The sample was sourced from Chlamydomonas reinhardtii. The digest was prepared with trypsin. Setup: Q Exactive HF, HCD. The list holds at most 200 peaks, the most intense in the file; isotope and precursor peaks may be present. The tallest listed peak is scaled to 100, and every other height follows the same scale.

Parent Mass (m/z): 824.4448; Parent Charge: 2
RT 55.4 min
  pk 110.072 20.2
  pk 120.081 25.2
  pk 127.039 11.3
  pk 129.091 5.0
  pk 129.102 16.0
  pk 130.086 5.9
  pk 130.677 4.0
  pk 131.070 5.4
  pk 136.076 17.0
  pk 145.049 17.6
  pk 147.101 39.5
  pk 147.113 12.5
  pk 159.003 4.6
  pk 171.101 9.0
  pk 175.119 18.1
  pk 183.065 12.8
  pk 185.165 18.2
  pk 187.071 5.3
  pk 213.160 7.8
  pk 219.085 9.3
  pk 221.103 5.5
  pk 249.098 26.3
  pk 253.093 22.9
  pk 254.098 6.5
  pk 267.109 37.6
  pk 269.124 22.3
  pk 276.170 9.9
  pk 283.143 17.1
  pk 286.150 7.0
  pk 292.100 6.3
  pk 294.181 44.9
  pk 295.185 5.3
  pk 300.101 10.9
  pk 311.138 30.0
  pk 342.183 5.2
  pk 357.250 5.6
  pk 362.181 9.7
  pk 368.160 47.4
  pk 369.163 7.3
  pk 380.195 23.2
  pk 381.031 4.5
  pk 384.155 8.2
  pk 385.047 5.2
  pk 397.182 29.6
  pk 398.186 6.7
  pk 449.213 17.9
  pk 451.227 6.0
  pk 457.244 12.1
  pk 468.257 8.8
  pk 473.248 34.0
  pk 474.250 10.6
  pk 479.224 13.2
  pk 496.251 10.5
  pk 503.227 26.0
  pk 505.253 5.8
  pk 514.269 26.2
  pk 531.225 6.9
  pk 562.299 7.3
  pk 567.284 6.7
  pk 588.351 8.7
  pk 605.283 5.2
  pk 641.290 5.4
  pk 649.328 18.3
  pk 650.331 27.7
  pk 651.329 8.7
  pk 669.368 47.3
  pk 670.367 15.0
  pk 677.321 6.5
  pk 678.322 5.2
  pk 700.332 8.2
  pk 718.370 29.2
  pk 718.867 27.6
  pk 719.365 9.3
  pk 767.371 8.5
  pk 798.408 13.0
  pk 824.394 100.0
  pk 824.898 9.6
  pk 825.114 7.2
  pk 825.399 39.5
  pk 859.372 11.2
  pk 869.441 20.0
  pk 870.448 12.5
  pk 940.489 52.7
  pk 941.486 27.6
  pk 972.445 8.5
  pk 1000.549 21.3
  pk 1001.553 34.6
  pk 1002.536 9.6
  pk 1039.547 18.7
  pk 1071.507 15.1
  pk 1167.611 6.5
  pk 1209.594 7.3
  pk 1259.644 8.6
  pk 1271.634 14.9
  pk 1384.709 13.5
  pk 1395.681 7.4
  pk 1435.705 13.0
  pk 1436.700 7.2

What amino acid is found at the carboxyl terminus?
R (arginine).

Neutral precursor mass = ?
Using (m/z − 1.00728) × 2, the mass is 1646.875 Da.

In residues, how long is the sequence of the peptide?
The peptide has 16 residues.

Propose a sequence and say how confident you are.
LVPGNQVAAEPVPSNR, probability 99%

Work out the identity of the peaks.
m/z 175.119: y1
m/z 185.165: a2
m/z 213.160: b2
m/z 269.124: int. PGN
m/z 294.181: int. PVP
m/z 295.185: int. PVP+i
m/z 397.182: int. PGNQ
m/z 398.186: int. PGNQ+i
m/z 473.248: y4
m/z 474.250: y4+i
m/z 496.251: int. PGNQV
m/z 567.284: int. PGNQVA
m/z 669.368: y6
m/z 670.367: y6+i
m/z 718.370: y14^2
m/z 718.867: y14^2+i
m/z 719.365: y14^2+2i
m/z 798.408: y7
m/z 869.441: y8
m/z 870.448: y8+i
m/z 940.489: y9
m/z 941.486: y9+i
m/z 1039.547: y10
m/z 1167.611: y11
m/z 1435.705: y14
m/z 1436.700: y14+i